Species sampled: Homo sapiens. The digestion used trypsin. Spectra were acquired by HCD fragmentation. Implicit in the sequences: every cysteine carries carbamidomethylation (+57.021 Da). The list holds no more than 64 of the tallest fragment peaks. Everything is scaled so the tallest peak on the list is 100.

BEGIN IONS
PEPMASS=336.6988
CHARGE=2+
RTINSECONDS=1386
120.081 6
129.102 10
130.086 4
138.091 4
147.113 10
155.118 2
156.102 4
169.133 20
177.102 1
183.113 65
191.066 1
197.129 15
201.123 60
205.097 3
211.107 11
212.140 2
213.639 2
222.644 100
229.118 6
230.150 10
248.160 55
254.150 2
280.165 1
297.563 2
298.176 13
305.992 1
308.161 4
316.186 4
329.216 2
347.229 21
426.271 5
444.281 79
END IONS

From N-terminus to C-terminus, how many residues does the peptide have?
Residue count: 6.

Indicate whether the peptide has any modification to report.
No reportable modification.

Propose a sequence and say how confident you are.
EVPVTK
How sure: strong, 95%

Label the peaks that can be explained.
129.102 [y1-H2O]; 130.086 [y1-NH3]; 147.113 [y1]; 169.133 [int. VP-CO]; 197.129 [int. VP]; 201.123 [a2]; 211.107 [b2-H2O]; 213.639 [y4-H2O++]; 222.644 [y4++]; 229.118 [b2]; 230.150 [y2-H2O]; 248.160 [y2]; 298.176 [a3]; 308.161 [b3-H2O]; 329.216 [y3-H2O]; 347.229 [y3]; 426.271 [y4-H2O]; 444.281 [y4]

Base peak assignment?
That peak, m/z 222.644, is y4++: the last 4 residues (PVTK), charge 2+.

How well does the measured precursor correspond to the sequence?
The mass error is -3.5 ppm, as the calculated m/z is 336.7000.

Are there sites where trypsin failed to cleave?
There are none.

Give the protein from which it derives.
Inositol polyphosphate 5-phosphatase OCRL (OCRL, Q01968), residues 696 to 701.